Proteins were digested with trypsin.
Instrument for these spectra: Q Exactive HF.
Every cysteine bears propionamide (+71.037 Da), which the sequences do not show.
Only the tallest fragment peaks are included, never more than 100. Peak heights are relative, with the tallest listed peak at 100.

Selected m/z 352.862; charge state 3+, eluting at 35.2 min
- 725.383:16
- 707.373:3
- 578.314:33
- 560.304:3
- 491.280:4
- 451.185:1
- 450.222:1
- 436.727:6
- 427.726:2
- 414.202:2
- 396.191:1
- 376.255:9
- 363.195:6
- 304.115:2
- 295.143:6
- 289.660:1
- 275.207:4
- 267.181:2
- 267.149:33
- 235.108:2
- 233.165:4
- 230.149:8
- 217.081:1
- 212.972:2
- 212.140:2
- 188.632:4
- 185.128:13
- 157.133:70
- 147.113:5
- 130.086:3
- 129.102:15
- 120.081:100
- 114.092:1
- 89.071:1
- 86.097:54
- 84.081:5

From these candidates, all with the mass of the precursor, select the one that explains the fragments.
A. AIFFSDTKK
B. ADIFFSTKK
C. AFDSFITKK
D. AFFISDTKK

A.

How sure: near certain, 99%
Peak identities:
84.081	imm K-NH3
86.097	imm L/I
120.081	imm F
129.102	y1-H2O+
130.086	y1-NH3+
147.113	y1+
157.133	a2+
185.128	b2+
188.632	y3++
212.140	TK-H2O internal
217.081	DT internal
230.149	TK internal
235.108	FS internal
267.149	FF-CO internal
275.207	y2+
289.660	y5++
295.143	FF internal
304.115	SDT internal
363.195	y6++
376.255	y3+
427.726	y7-H2O++
436.727	y7++
451.185	FSDT internal
491.280	y4+
560.304	y5-H2O+
578.314	y5+
707.373	y6-H2O+
725.383	y6+